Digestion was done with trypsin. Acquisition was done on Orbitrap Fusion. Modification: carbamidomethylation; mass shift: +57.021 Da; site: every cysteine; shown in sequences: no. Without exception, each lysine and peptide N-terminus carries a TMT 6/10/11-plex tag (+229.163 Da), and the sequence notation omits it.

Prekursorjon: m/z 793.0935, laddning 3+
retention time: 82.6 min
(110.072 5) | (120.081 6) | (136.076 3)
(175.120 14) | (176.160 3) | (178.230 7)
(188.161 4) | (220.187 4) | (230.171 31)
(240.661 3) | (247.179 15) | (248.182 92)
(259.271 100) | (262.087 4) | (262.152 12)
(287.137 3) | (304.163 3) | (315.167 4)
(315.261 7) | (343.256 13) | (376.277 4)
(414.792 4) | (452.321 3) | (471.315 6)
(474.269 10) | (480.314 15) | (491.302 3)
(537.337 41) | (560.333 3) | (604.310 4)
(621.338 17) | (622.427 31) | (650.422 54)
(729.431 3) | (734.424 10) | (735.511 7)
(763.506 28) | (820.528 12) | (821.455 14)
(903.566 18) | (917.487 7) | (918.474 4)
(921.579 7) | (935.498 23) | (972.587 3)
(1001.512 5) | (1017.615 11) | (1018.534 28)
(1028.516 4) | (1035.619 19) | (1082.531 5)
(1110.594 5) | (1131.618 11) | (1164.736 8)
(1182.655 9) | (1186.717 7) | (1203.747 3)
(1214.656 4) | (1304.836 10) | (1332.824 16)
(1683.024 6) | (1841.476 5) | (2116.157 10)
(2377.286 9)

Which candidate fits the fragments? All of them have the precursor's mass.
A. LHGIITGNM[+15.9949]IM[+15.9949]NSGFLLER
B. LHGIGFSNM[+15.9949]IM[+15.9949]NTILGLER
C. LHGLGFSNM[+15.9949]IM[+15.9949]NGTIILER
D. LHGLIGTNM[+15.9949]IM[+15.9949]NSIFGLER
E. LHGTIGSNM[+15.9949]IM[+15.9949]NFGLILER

Candidate D.

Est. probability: 0.99
Peak identities: 175.120 y1; 304.163 y2; 474.269 y4; 621.338 y5; 734.424 y6; 821.455 y7; 935.498 y8; 1082.531 y9; 343.256 b1; 480.314 b2; 240.661 b2^2; 537.337 b3; 650.422 b4; 763.506 b5; 820.528 b6; 921.579 b7; 1035.619 b8; 1182.655 b9; 287.137 y2-17; 604.310 y5-17; 917.487 y8-18; 918.474 y8-17; 1018.534 y9-64; 1131.618 y10-64; 903.566 b7-18; 1017.615 b8-18; 315.261 a1; 452.321 a2; 622.427 a4; 735.511 a5; 262.087 internal NM[+15.9949]; 315.167 internal NSI; 110.072 H immonium; 120.081 F immonium; 230.171 intact tag